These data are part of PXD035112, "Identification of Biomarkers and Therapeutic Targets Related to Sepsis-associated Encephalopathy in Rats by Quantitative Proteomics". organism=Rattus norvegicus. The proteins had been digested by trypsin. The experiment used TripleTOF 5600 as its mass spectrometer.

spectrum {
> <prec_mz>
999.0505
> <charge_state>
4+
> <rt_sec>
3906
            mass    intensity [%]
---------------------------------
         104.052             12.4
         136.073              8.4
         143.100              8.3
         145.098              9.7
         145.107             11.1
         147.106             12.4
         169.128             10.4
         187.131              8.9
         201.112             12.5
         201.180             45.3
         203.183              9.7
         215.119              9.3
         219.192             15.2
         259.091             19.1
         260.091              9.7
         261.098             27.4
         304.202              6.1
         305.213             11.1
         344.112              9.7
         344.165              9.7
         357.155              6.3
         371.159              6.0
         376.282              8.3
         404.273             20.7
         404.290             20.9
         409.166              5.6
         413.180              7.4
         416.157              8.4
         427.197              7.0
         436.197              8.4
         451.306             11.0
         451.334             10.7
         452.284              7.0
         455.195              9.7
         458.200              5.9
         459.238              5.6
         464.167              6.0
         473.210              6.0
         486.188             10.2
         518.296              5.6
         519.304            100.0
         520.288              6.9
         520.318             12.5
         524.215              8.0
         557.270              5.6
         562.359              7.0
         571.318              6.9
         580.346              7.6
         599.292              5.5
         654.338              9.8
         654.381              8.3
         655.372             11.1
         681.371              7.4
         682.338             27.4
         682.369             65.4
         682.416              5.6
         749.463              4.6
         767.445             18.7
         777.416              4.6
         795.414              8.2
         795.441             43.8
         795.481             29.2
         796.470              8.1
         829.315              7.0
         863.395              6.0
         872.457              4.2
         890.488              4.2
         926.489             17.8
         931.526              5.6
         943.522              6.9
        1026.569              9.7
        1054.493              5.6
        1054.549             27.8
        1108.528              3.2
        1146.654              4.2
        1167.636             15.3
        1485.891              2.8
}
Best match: [iTRAQ8plex]-VDYIMQLPVPMDAALNK[iTRAQ8plex]EELLEYEEK[iTRAQ8plex]
Confidence: 0.90
PTMs: an iTRAQ 8-plex tag on the N-terminus, an iTRAQ 8-plex tag on K17 and an iTRAQ 8-plex tag on K26
Precursor error: +10.9 ppm
Share of listed intensity explained: 37%
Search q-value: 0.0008
Protein: Ubiquitin carboxyl-terminal hydrolase (Usp5, A6ILL7)
Organism: Rattus norvegicus
Precursor neutral mass: 3992.173 Da
Order not shown by the fragments: P8-E22, Y23-E24, E25-K26
Peak assignments: {"104.052": "M immonium", "136.073": "Y immonium", "305.213": "cleaved tag", "376.282": "a1+", "404.273": "b1+", "519.304": "b2+", "562.359": "y2-H2O+", "580.346": "y2+", "654.381": "a3+", "682.369": "b3+", "795.441": "b4+", "872.457": "y4+", "926.489": "b5+", "1054.549": "b6+", "1167.636": "b7+"}